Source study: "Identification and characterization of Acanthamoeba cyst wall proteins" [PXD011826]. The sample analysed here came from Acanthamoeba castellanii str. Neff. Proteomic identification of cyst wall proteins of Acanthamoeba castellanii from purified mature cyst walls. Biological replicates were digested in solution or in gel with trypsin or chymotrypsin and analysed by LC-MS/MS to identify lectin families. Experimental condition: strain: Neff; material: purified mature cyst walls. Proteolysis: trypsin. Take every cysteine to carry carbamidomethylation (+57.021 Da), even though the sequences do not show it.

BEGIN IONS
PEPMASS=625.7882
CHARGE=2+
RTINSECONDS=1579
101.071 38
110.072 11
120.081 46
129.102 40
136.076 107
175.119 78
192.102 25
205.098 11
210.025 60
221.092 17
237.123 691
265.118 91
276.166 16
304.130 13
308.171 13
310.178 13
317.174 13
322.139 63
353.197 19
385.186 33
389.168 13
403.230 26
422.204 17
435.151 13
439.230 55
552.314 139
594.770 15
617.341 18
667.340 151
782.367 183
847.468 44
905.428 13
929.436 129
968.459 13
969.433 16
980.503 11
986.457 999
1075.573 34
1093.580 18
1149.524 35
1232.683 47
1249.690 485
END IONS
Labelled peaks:
ion	m/z
imm(F)	120.081
imm(Y)	136.076
y1	175.119
internal-GF	205.098
internal-YG	221.092
a2	237.123
b2	265.118
y2	276.166
b3-H2O	304.130
b3	322.139
y3-NH3	422.204
internal-GFDD	435.151
y3	439.230
y4	552.314
y5	667.340
y6	782.367
y7	929.436
y8-NH3	969.433
y8	986.457
y9	1149.524
Peptide call: TYGFDDIYTR
Confidence: near certain, 99%
Not ruled out: nothing close
Modifications: none; Cleavages seen: 9 of 9; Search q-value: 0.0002; Protein match: Hsp20/alpha crystallin superfamily protein (ACA1_209260, L8GXK4); Organism: Acanthamoeba castellanii; Neutral mass: 1249.562 Da; Stretches of unproven order: none